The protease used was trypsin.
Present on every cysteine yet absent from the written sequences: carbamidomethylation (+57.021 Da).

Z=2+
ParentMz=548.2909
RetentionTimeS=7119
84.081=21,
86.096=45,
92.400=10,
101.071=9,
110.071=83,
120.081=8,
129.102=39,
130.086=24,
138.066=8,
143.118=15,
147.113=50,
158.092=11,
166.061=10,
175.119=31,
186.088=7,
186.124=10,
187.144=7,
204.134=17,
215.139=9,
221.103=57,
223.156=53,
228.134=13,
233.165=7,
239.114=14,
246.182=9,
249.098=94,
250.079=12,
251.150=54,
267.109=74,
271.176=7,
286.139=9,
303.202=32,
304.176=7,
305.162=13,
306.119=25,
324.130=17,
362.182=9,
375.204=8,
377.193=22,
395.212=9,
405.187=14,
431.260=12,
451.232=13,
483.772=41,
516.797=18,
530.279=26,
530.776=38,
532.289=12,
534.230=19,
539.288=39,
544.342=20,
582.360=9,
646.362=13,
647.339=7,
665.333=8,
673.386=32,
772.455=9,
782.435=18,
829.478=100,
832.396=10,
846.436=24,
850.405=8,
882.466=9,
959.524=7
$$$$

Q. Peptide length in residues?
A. The peptide is 10 residues long.

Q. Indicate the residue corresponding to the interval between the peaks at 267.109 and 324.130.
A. The interval measures 57.021 and matches glycine (G), residue mass 57.021.

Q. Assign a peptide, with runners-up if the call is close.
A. EHGVEIQGVK
How sure: very strong, 99%
Could also be: none

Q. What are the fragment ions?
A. 147.113 -> y1, 246.182 -> y2, 303.202 -> y3, 431.260 -> y4, 544.342 -> y5, 673.386 -> y6, 772.455 -> y7, 829.478 -> y8, 483.772 -> y9^2, 267.109 -> b2, 324.130 -> b3, 850.405 -> b8, 129.102 -> y1-18, 130.086 -> y1-17, 249.098 -> b2-18, 306.119 -> b3-18, 405.187 -> b4-18, 534.230 -> b5-18, 832.396 -> b8-18, 239.114 -> a2, 539.288 -> p-18^2, 158.092 -> int QG-28, 186.088 -> int QG, 286.139 -> int GVE, 84.081 -> K-17 immonium, 86.096 -> L/I immonium, 101.071 -> Q immonium, 110.071 -> H immonium